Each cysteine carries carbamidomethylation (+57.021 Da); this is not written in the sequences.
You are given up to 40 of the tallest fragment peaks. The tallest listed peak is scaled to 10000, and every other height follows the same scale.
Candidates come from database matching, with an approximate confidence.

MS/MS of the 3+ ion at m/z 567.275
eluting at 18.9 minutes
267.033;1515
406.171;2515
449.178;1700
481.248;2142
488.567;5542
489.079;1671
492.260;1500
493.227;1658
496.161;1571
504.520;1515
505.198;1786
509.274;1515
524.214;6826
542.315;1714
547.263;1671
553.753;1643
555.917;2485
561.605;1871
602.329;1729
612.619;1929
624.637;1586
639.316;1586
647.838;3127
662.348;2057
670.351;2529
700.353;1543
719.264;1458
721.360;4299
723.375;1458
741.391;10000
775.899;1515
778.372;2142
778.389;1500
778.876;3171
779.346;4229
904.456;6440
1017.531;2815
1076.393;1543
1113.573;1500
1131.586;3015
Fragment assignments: 670.351 (y6) | 741.391 (y7 +A) | 904.456 (y8 +Y) | 1017.531 (y9 +L) | 509.274 (y9^2) | 1131.586 (y10 +N) | 647.838 (y11^2 +Y) | 721.360 (y12^2 +F) | 778.372 (y13^2 +N) | 406.171 (b4) | 723.375 (y7-H2O) | 1113.573 (y10-H2O) | 639.316 (y11-NH3^2) | 779.346 (b7-NH3) | 561.605 (precursor-NH3^3) | 778.876 (y13^2 isotope)
ID: SGNFYNLYAEHIGSK
ID confidence: 99%
Mods: none | Bond coverage: 8 of 14

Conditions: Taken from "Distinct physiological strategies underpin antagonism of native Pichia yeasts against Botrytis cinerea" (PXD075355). Species in the dataset: Pichia kudriavzevii and Pichia kluyveri. Tryptic peptides (200 ng) separated on nanoElute C18 column with 20-min gradient; timsTOF Pro 2, DDA-PASEF, m/z 100–1700, label-free; identification with PEAKS. Recorded for this sample: material: cells from culture; treatment: mono-culture. Peptides were generated by digestion with trypsin. The data come from timsTOF Pro.